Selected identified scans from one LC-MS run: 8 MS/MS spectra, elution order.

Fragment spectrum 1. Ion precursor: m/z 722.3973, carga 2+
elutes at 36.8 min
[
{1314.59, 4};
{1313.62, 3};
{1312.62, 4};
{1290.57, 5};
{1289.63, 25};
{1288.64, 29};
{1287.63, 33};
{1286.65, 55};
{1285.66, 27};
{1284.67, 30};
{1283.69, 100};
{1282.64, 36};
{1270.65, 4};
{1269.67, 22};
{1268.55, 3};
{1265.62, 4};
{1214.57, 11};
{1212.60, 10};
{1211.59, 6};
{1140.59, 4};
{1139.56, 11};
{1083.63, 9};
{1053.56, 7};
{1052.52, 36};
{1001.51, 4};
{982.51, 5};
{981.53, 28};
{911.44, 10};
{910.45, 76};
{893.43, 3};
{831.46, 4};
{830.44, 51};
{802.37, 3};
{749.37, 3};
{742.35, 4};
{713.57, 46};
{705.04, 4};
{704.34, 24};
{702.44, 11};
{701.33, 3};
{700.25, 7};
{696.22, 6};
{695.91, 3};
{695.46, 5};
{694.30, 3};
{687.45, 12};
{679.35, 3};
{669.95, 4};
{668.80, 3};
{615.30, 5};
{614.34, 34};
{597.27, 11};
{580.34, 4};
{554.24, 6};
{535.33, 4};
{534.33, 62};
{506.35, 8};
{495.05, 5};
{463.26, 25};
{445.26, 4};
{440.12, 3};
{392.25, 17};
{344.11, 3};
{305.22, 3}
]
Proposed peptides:
- (tmtpro)-SAAPAQPGVGER: 0.99
Mass error: -0.1 ppm; Intensity explained: 49%
What each peak is:
- 344.11: y(3)-NH3
- 392.25: b(1)
- 445.26: b(2)-H2O
- 463.26: b(2)
- 506.35: a(3)
- 534.33: b(3)
- 535.33: b(3)+i
- 597.27: y(6)-NH3
- 614.34: y(6)
- 615.30: y(6)+i
- 702.44: b(5)
- 713.57: prec-H2O(2+)
- 742.35: y(7)
- 830.44: b(6)
- 831.46: b(6)+i
- 893.43: y(9)-NH3
- 910.45: y(9)
- 911.44: y(9)+i
- 981.53: y(10)
- 982.51: y(10)+i
- 1052.52: y(11)
- 1053.56: y(11)+i
- 1083.63: b(9)
- 1140.59: b(10)
- 1269.67: b(11)
- 1270.65: b(11)+i

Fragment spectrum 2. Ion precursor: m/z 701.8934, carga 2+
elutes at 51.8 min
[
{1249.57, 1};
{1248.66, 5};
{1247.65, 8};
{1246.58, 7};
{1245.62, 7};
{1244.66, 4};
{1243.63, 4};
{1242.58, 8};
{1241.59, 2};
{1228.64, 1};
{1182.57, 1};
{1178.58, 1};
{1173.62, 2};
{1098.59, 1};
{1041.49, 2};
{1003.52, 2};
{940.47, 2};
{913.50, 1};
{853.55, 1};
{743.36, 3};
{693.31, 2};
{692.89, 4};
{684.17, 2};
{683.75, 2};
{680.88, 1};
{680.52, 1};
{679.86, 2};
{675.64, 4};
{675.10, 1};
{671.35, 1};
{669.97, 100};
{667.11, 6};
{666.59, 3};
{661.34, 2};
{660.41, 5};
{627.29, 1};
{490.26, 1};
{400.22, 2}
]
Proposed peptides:
- (tmtpro)-GQGLPM(ox)VPQR: 0.90
Mass error: -0.0 ppm; Intensity explained: 10%
What each peak is:
- 400.22: y(3)
- 660.41: b(4)
- 661.34: b(4)+i
- 692.89: prec-H2O(2+)
- 743.36: y(6)
- 1003.52: b(7)
- 1228.64: b(9)

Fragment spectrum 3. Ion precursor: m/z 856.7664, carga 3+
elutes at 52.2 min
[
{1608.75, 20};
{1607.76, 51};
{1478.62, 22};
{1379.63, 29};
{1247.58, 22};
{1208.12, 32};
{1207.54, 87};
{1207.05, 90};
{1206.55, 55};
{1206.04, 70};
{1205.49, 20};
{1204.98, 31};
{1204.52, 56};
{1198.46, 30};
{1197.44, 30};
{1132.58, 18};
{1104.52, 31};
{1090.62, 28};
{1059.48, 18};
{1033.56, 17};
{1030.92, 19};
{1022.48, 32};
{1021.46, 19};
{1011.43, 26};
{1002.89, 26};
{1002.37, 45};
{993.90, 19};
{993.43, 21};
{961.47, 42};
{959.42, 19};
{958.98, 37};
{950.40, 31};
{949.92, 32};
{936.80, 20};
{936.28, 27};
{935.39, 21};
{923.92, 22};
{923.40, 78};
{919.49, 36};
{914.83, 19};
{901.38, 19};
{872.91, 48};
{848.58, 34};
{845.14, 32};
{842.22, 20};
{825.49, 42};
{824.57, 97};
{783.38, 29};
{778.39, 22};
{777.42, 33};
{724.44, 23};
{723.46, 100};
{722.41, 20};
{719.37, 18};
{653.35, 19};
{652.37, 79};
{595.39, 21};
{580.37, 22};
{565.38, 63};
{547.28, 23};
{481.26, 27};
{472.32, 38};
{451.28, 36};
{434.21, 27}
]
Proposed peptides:
- (tmtpro)-EITAEAGGAC(cam)DVEHTASGGK(tmtpro): 0.99
Mass error: -0.4 ppm; Intensity explained: 52%
What each peak is:
- 434.21: b(1)
- 451.28: y(1)
- 481.26: y(7)(2+)
- 547.28: b(2)
- 565.38: y(3)
- 595.39: y(9)(2+)
- 652.37: y(4)
- 653.35: y(4)+i
- 719.37: b(4)
- 723.46: y(5)
- 724.44: y(5)+i
- 824.57: y(6)
- 848.58: b(5)
- 872.91: b(14)(2+)
- 919.49: b(6)
- 923.40: b(15)(2+)
- 949.92: b(16)-H2O(2+)
- 958.98: b(16)(2+)
- 961.47: y(7)
- 993.43: b(17)-H2O(2+)
- 1002.37: b(17)(2+)
- 1011.43: y(18)(2+)
- 1030.92: b(18)(2+)
- 1033.56: b(8)
- 1059.48: b(19)(2+)
- 1090.62: y(8)
- 1104.52: b(9)
- 1379.63: b(11)
- 1478.62: b(12)
- 1607.76: b(13)
- 1608.75: b(13)+i

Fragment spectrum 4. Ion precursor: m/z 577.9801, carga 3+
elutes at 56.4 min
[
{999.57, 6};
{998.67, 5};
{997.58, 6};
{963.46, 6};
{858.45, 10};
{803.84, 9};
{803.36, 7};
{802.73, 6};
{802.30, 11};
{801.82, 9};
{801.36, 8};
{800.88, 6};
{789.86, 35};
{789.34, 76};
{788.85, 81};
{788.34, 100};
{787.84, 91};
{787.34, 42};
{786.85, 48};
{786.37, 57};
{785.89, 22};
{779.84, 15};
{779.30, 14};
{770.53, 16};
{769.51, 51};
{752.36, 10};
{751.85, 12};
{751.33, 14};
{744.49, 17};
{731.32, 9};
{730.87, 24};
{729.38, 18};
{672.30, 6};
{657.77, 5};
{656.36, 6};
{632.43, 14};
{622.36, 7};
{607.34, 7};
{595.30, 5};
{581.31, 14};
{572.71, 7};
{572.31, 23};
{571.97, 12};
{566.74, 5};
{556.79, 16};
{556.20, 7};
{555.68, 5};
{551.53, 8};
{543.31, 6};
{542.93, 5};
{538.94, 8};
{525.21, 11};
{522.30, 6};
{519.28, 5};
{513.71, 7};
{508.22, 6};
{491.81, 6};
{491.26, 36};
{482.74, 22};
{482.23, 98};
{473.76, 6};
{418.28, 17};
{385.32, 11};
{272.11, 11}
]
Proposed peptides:
- (tmtpro)-LYYNQGFNRPR: 0.90
Mass error: +0.4 ppm; Intensity explained: 14%
What each peak is:
- 272.11: y(2)
- 418.28: b(1)
- 522.30: b(6)(2+)
- 525.21: y(4)-NH3
- 572.31: prec-H2O(3+)
- 581.31: b(2)
- 657.77: y(10)(2+)
- 729.38: y(6)-NH3
- 730.87: b(9)(2+)
- 744.49: b(3)
- 779.84: b(10)(2+)
- 858.45: b(4)

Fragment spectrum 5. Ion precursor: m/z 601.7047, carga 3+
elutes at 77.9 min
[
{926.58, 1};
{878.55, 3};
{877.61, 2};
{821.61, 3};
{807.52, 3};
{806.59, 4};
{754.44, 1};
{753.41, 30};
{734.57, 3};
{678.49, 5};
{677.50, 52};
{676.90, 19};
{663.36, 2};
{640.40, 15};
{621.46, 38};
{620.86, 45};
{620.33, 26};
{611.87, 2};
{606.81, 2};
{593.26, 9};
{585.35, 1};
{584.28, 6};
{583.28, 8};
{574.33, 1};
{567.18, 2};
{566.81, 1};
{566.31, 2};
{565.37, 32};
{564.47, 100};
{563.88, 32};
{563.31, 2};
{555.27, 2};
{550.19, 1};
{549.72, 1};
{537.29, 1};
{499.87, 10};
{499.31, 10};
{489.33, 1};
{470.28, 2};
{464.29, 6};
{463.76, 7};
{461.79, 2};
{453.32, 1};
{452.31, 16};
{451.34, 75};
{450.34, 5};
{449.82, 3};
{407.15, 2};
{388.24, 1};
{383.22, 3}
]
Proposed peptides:
- (tmtpro)-HLSNGLAEILK(tmtpro): 0.99
Mass error: +0.6 ppm; Intensity explained: 64%
What each peak is:
- 451.34: y(1)
- 452.31: y(1)+i
- 463.76: b(6)(2+)
- 499.31: b(7)(2+)
- 563.88: b(8)(2+)
- 564.47: y(2)
- 565.37: y(2)+i
- 620.33: b(9)(2+)
- 676.90: b(10)(2+)
- 677.50: y(3)
- 678.49: y(3)+i
- 806.59: y(4)
- 807.52: y(4)+i
- 877.61: y(5)

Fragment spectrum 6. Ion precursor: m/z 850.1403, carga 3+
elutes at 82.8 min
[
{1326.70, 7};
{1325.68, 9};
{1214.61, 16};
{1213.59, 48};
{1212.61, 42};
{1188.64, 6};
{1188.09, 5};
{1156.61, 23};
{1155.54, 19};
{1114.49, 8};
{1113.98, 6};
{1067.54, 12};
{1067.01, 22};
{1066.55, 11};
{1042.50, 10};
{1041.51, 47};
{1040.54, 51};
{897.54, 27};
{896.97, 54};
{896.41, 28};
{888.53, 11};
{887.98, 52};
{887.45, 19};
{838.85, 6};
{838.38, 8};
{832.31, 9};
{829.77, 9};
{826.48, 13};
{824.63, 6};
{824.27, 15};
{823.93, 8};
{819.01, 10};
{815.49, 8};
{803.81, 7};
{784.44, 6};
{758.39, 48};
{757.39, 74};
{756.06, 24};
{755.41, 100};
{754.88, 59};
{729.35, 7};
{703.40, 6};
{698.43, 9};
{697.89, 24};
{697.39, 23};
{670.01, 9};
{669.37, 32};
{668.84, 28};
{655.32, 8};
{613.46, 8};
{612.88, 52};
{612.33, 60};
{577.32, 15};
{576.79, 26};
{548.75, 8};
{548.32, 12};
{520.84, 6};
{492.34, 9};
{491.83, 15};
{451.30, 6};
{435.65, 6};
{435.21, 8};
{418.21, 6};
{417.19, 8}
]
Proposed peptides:
- (tmtpro)-QHDAILLGAIGDPSVPSGVLER: 0.99
Mass error: +0.4 ppm; Intensity explained: 42%
What each peak is:
- 417.19: y(3)
- 435.21: b(5)(2+)
- 491.83: b(6)(2+)
- 520.84: y(10)(2+)
- 548.32: b(7)(2+)
- 576.79: b(8)(2+)
- 612.33: b(9)(2+)
- 669.37: b(10)(2+)
- 697.89: b(11)(2+)
- 755.41: b(12)(2+)
- 757.39: y(7)
- 887.45: b(15)-H2O(2+)
- 896.41: b(15)(2+)
- 1040.54: y(10)
- 1067.01: b(19)(2+)
- 1155.54: y(11)
- 1188.09: b(21)(2+)
- 1212.61: y(12)
- 1325.68: y(13)
- 1326.70: y(13)+i

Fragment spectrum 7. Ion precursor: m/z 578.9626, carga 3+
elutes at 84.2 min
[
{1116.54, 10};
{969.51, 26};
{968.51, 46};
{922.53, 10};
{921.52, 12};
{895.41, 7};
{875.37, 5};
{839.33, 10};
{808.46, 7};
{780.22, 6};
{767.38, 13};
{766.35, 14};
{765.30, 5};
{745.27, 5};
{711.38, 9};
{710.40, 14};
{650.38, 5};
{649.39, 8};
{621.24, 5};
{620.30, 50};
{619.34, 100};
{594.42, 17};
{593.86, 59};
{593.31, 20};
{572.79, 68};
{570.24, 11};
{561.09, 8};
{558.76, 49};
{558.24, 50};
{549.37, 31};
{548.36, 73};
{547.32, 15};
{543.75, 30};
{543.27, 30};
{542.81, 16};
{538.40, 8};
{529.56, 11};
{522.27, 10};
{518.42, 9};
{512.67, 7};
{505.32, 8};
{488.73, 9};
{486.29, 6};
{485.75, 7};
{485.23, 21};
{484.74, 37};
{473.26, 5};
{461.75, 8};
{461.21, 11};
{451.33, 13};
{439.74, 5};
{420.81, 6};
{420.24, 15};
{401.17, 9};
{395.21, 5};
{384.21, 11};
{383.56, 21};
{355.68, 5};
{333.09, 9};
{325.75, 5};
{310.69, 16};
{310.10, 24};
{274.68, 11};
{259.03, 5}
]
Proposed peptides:
- (tmtpro)-ELYEEFPEFAR selected as M+1: 0.90
Intensity explained: 45%
What each peak is:
- 310.10: y(5)(2+)
- 383.56: y(6)(2+)
- 420.24: b(4)(2+)
- 484.74: b(5)(2+)
- 505.32: y(4)-NH3
- 512.67: y(8)(2+)
- 522.27: y(4)
- 547.32: b(2)
- 558.24: b(6)(2+)
- 572.79: prec-H2O(3+)
- 619.34: y(5)
- 620.30: y(5)+i
- 710.40: b(3)
- 766.35: y(6)
- 839.33: b(4)
- 895.41: y(7)
- 968.51: b(5)
- 969.51: b(5)+i

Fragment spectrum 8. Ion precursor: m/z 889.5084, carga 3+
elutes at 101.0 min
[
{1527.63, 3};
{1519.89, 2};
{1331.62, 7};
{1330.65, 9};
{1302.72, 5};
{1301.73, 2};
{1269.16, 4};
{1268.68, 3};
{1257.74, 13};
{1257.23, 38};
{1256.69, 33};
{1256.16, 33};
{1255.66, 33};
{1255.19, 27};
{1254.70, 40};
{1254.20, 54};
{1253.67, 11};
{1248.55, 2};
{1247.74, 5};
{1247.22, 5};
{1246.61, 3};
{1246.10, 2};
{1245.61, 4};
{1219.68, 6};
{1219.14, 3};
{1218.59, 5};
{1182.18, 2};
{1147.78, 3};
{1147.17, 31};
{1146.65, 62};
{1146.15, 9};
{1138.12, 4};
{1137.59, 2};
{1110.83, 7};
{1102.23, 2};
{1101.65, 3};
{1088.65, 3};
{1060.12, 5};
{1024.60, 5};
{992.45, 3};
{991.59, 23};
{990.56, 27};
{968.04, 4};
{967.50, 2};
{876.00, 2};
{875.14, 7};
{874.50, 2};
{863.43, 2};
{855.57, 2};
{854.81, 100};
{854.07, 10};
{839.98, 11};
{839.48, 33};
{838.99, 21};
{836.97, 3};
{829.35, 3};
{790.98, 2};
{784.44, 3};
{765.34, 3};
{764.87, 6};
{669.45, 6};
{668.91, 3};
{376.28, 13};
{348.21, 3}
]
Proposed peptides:
- (tmtpro)-APPTLLLIGRPQDAWLATWSR: 0.90
Mass error: +0.2 ppm; Intensity explained: 14%
What each peak is:
- 348.21: a(1)
- 376.28: b(1)
- 668.91: b(10)(2+)
- 784.44: b(5)
- 839.48: b(13)(2+)
- 874.50: b(14)(2+)
- 967.50: b(15)(2+)
- 990.56: y(8)
- 1146.15: y(20)(2+)
- 1330.65: y(11)
- 1331.62: y(11)+i

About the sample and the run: Taxonomy: Streptomyces formicae. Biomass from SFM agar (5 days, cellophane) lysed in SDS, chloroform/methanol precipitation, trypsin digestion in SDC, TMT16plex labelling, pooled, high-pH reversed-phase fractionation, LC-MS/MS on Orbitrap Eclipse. The protease here was trypsin. These are CID spectra acquired on Orbitrap Eclipse. Fragments were measured at unit resolution, so match them within 0.5 m/z.